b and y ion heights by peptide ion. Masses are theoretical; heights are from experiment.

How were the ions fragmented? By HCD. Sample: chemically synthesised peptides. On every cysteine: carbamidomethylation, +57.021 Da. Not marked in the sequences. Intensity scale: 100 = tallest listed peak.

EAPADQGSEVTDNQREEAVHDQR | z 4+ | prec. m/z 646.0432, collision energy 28
201.087 28% [b2]
303.178 23% [y2]
418.204 3% [y3]
555.263 4% [y4]
566.271 5% [y14^3+]
634.311 7% [y10^2+]
638.296 7% [y16^3+]
657.303 19% [y17^3+]
691.332 4% [y11^2+]
699.990 6% [y18^3+]
738.332 15% [y19^3+]
748.845 4% [y12^2+]
762.011 10% [y20^3+]
794.362 100% [y21^3+]
799.369 19% [y13^2+]
799.856 13% [b15^2+]
848.904 9% [y14^2+]
913.425 3% [y15^2+]
985.452 12% [y17^2+]
1049.481 4% [y18^2+]

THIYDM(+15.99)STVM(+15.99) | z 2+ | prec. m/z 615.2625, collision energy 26
166.053 100% [y1]
239.114 9% [b2]
265.122 34% [y2]
352.198 10% [b3]
366.169 4% [y3]
389.165 4% [b6^2+]
453.201 4% [y4]
483.205 2% [b8^2+]
515.261 5% [b4]
600.237 2% [y5]
630.288 7% [b5]
715.264 1% [y6]
777.324 19% [b6]
864.356 9% [b7]
878.327 1% [y7]
965.403 23% [b8]
991.411 1% [y8]
1064.472 41% [b9]

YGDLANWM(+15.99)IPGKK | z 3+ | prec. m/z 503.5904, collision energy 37
147.113 31% [y1]
221.092 10% [b2]
275.208 9% [y2]
332.229 10% [y3]
336.119 21% [b3]
429.282 100% [y4]
495.266 5% [y8^2+]
520.240 1% [b5]
530.784 2% [y9^2+]
542.366 15% [y5]
689.401 10% [y6]
875.481 7% [y7]
989.524 6% [y8]
1060.561 3% [y9]

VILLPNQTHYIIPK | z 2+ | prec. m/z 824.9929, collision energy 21
147.113 2% [y1]
213.160 31% [b2]
244.166 73% [y2]
326.244 100% [b3]
357.250 14% [y3]
439.328 33% [b4]
470.334 2% [y4]
536.381 1% [b5]
557.306 1% [y9^2+]
605.833 60% [y10^2+]
633.397 4% [y5]
646.872 3% [b11^2+]
650.424 1% [b6]
662.375 36% [y11^2+]
703.414 2% [b12^2+]
718.917 33% [y12^2+]
751.940 1% [b13^2+]
770.456 3% [y6]
775.459 3% [y13^2+]
778.482 1% [b7]
871.504 2% [y7]
879.530 1% [b8]
999.562 1% [y8]
1016.589 2% [b9]
1113.605 2% [y9]
1179.652 2% [b10]
1210.658 90% [y10]
1292.736 8% [b11]
1323.742 8% [y11]
1405.820 28% [b12]
1436.826 4% [y12]

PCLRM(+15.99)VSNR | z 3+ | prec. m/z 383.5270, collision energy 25
175.119 5% [y1]
258.091 6% [b2]
264.142 2% [b4^2+]
289.162 1% [y2]
337.659 2% [b5^2+]
376.194 8% [y3]
387.193 1% [b6^2+]
389.703 4% [y6^2+]
446.245 32% [y7^2+]
475.262 4% [y4]
487.731 1% [b8^2+]
526.260 100% [y8^2+]

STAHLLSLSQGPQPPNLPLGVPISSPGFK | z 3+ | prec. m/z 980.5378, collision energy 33
147.113 4% [y1]
294.181 7% [y2]
351.203 4% [y3]
397.183 19% [b4]
416.732 3% [y8^2+]
448.255 57% [y4]
510.267 34% [b5]
535.287 15% [y5]
548.293 2% [b11^2+]
599.845 6% [y12^2+]
622.320 18% [y6]
623.351 36% [b6]
660.849 2% [b13^2+]
709.375 3% [b14^2+]
710.383 19% [b7]
735.404 2% [y7]
761.935 2% [y15^2+]
810.461 84% [y16^2+]
814.923 2% [b16^2+]
823.467 16% [b8]
832.456 100% [y8]
871.465 5% [b17^2+]
910.499 12% [b9]
931.525 7% [y9]
951.528 3% [y19^2+]
988.546 19% [y10]
1038.558 12% [b10]
1095.579 20% [b11]
1101.630 5% [y11]
1192.632 2% [b12]
1198.683 56% [y12]
1311.767 6% [y13]
1320.691 32% [b13]
1323.716 2% [b27^2+]
1425.810 2% [y14]
1426.787 2% [y28^2+]
1522.863 7% [y15]
1619.916 9% [y16]

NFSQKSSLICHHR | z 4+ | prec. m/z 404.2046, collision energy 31
156.593 6% [y2^2+]
175.119 51% [y1]
225.122 16% [y3^2+]
262.119 5% [b2]
279.150 3% [y6^3+]
305.137 35% [y4^2+]
312.178 51% [y2]
361.679 63% [y5^2+]
379.870 3% [y9^3+]
418.221 32% [y6^2+]
449.237 57% [y3]
451.567 32% [y11^3+]
461.737 48% [y7^2+]
500.589 10% [y12^3+]
505.253 61% [y8^2+]
569.301 39% [y9^2+]
609.267 100% [y4]
722.352 34% [y5]
835.436 8% [y6]
922.468 9% [y7]
1009.500 12% [y8]

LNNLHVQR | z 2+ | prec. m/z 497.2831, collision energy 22
175.119 23% [y1]
228.134 36% [b2]
270.156 3% [y4^2+]
303.178 34% [y2]
326.698 1% [y5^2+]
342.177 40% [b3]
383.720 48% [y6^2+]
402.246 42% [y3]
440.741 75% [y7^2+]
455.261 21% [b4]
539.305 100% [y4]
592.320 24% [b5]
652.389 25% [y5]
691.389 21% [b6]
766.432 42% [y6]
819.447 14% [b7]
880.475 7% [y7]

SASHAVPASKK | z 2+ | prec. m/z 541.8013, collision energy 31
147.113 45% [y1]
159.076 12% [b2]
246.108 5% [b3]
275.208 14% [y2]
362.240 10% [y3]
383.167 25% [b4]
419.251 72% [y8^2+]
454.204 58% [b5]
462.767 81% [y9^2+]
468.749 4% [b10^2+]
498.285 13% [y10^2+]
530.330 83% [y5]
553.273 100% [b6]
629.398 39% [y6]
700.435 71% [y7]
721.363 14% [b8]
808.395 16% [b9]
837.494 15% [y8]
924.526 8% [y9]
936.490 11% [b10]

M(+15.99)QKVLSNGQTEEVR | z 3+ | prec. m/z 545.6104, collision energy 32
175.119 15% [y1]
252.136 1% [b4^2+]
274.187 18% [y2]
276.101 11% [b2]
308.678 1% [b5^2+]
317.164 6% [y5^2+]
352.194 2% [b6^2+]
381.193 1% [y6^2+]
403.230 29% [y3]
404.196 4% [b3]
409.215 3% [b7^2+]
409.704 1% [y7^2+]
437.726 15% [b8^2+]
466.725 1% [y8^2+]
501.755 2% [b9^2+]
503.265 16% [b4]
532.273 44% [y4]
616.349 13% [b5]
633.320 100% [y5]
680.365 4% [y12^2+]
703.381 8% [b6]
761.379 12% [y6]
817.424 4% [b7]
818.400 19% [y7]
874.445 5% [b8]
932.443 4% [y8]
1019.475 3% [y9]
1132.559 1% [y10]

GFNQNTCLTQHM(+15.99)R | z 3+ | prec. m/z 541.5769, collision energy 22
175.119 1% [y1]
205.097 15% [b2]
319.140 3% [b3]
322.154 1% [y2]
344.663 2% [y5^2+]
401.205 2% [y6^2+]
447.199 2% [b4]
459.213 1% [y3]
481.221 3% [y7^2+]
531.745 11% [y8^2+]
561.242 1% [b5]
587.272 1% [y4]
588.766 29% [y9^2+]
652.795 25% [y10^2+]
688.320 2% [y5]
709.817 100% [y11^2+]
801.404 1% [y6]
961.434 1% [y7]